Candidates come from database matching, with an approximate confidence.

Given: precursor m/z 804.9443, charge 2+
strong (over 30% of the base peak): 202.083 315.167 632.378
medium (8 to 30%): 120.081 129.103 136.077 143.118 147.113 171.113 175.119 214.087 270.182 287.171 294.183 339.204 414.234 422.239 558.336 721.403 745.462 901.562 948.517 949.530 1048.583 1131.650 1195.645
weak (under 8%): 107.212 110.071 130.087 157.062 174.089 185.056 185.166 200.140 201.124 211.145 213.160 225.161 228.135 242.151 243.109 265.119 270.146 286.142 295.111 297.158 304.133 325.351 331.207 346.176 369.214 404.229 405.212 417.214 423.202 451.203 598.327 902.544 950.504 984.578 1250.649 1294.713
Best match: SNLVFM(+15.99)GVLPLQFK
Chance of being right: 0.99
Runners-up: none
PTMs: oxidation on M6; Elemental formula: C76H121N17O19S; Monoisotopic mass: 1607.8745 Da; Error: -0.3 ppm; Matched intensity: 72%; Cleavages seen: 10 of 13; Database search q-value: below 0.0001; Source protein: Aconitate hydratase A (citB, P09339); Protein positions: 820-833; Neutral mass: 1607.874 Da
Assigned peaks:
120.081  Imm-F
129.103  y1-H2O
130.087  y1-NH3
147.113  y1
174.089  a2
185.056  b2-NH3
185.166  int. LV-CO
200.140  int. NL-CO
202.083  b2
211.145  int. LP
213.160  int. LV
228.135  int. NL
242.151  int. LQ
270.182  int. GVL
287.171  a3
294.183  y2
295.111  int. FM(+15.99)
297.158  b3-H2O
304.133  int. M(+15.99)GV
315.167  b3
339.204  int. PLQ
404.229  y3-H2O
405.212  y3-NH3
414.234  b4
417.214  int. M(+15.99)GVL
422.239  y3
451.203  int. VFM(+15.99)G
598.327  y10(2+)
632.378  y5
745.462  y6
901.562  y8
1048.583  y9
1131.650  y10-CH4SO
1195.645  y10
1294.713  y11

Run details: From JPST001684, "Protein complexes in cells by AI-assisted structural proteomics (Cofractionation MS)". The specimen is from Bacillus subtilis subsp. subtilis str. 168. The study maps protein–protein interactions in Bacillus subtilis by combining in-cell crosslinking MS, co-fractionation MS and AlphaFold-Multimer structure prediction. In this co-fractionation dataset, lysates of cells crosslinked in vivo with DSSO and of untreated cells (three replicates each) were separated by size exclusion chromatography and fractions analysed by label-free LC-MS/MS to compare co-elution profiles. Recorded for this sample: strain: 168. Proteins were digested with trypsin. Instrument | Q Exactive.